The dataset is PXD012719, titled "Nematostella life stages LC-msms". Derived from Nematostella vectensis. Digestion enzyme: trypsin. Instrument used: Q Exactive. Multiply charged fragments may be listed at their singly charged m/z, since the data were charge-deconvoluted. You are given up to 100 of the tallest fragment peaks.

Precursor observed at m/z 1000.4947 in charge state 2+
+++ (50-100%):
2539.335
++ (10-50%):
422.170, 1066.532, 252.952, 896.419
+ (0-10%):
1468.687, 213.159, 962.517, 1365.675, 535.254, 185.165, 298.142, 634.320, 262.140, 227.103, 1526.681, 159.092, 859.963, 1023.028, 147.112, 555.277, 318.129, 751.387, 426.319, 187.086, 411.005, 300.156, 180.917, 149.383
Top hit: VLFTAC(cam)ELGIFDVLC(cam)DK, probability 0.99
Modifications: carbamidomethylation on C6 and carbamidomethylation on C15
Chemical formula: C90H142N20O27S2
Theoretical neutral mass: 1998.9795 Da
Explained intensity: 36%
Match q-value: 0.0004
Measured neutral mass: 1998.975 Da
Residues the ladder does not order: V1-L2, F3-A5, C6-L8, G9-I10, F11-D12
Matched peaks: y1 = 147.112, a2 = 185.165, b2 = 213.159, y2 = 262.140, int ELG = 300.156, y3 = 422.170, y4 = 535.254, y5 = 634.320, y7 = 896.419, y9 = 1066.532, y12 = 1468.687